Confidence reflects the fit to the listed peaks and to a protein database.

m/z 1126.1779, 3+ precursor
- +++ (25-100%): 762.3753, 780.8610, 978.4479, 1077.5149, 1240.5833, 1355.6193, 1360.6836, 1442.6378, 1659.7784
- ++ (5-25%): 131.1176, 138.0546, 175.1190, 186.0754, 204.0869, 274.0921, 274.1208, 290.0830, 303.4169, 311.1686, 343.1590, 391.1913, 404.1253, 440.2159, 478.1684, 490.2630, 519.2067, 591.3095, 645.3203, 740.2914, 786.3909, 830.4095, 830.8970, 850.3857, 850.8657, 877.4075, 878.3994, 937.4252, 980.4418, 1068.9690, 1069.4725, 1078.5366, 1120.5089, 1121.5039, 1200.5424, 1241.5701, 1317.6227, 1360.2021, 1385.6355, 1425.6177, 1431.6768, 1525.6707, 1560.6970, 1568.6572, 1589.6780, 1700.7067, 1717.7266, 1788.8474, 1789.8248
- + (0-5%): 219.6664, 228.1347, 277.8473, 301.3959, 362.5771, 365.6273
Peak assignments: 175.1190: y1 +R | 391.1913: y3 +TD | 490.2630: y4 +V | 591.3095: y5 +T | 762.3753: y7 +GN | 877.4075: y8 +D | 978.4479: y9 +T | 1077.5149: y10 +V | 1240.5833: y11 +Y | 1355.6193: y12 +D | 1442.6378: y13 +S | 1589.6780: y14 +M[+15.9949] | 1717.7266: y15 +Q | 274.1208: b2 +IC[+57.0215] | 850.3857: b7 | 937.4252: b8 +S | 1121.5039: b10 +PS | 1317.6227: b12 +PV | 1431.6768: b13 +N | 1560.6970: b14 +E | 780.8610: b14^2 | 1659.7784: b15 +V | 1068.9690: b19^2 | 1425.6177: y13-NH3 | 1525.6707: y14-CH4SO | 1700.7067: y15-NH3 | 850.8657: y15-NH3^2 | 1200.5424: b11-H2O | 1241.5701: b22-H2O^2 | 1120.5089: precursor-NH3^3 | 228.1347: int. VQ | 290.0830: int. C[+57.0215]E | 311.1686: int. NPV | 343.1590: int. VNE | 404.1253: int. C[+57.0215]EN | 440.2159: int. ENPV | 1069.4725: b19^2 M+1
Peptide: IC[+57.0215]ENPVHSPSPVNEVQM[+15.9949]SDYVTDGNTVTDR
Confidence: secure
Modifications: carbamidomethylation on C2 and oxidation on M17
Theoretical neutral mass: 3375.4983 Da
Mass error: +4.0 ppm
Matched intensity: 74%
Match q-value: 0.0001
Source protein: Tissue factor pathway inhibitor (Tfpi, O54819)
Precursor neutral mass: 3375.512 Da

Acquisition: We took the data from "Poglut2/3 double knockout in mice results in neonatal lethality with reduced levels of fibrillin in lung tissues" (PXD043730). The biological material was derived from Mus musculus. The digest was prepared with trypsin. Note that the data were acquired on Q Exactive with HCD fragmentation.